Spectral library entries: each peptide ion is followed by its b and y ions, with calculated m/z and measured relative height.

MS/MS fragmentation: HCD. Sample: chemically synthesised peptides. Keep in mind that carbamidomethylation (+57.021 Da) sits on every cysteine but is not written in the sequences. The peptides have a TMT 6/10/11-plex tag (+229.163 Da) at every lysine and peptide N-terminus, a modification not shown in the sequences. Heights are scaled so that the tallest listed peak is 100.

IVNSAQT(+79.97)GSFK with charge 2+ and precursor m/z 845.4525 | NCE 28
343.254 <99.0> b1
376.276 <57.0> y1
442.323 <36.0> b2
523.344 <18.0> y2
556.366 <26.0> b3
610.376 <12.0> y3
643.398 <19.0> b4
667.398 <100.0> y4
714.435 <23.0> b5
842.493 <30.0> b6
1347.651 <8.0> y10

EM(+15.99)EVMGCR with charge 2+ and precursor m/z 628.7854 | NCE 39
175.119 <100.0> y1
335.150 <8.0> y2
359.213 <74.0> b1
392.171 <19.0> y3
506.248 <5.0> b2
523.212 <22.0> y4
622.280 <57.0> y5
635.291 <28.0> b3
734.359 <25.0> b4
751.323 <24.0> y6
865.400 <13.0> b5
898.358 <4.0> y7
922.421 <9.0> b6
1082.452 <3.0> b7

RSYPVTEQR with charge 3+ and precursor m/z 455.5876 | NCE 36
175.119 <45.0> y1
193.639 <19.0> b1²⁺
237.155 <25.0> b2²⁺
303.178 <71.0> y2
318.687 <15.0> b3²⁺
365.198 <5.0> y6²⁺
367.213 <40.0> b4²⁺
386.271 <3.0> b1
416.748 <27.0> b5²⁺
432.220 <15.0> y3
467.271 <24.0> b6²⁺
473.303 <5.0> b2
531.793 <38.0> b7²⁺
533.268 <100.0> y4
595.822 <12.0> b8²⁺
632.336 <45.0> y5
636.367 <12.0> b3
729.389 <54.0> y6
733.419 <3.0> b4
832.488 <8.0> b5
892.452 <12.0> y7
933.536 <5.0> b6
979.484 <9.0> y8
1062.578 <4.0> b7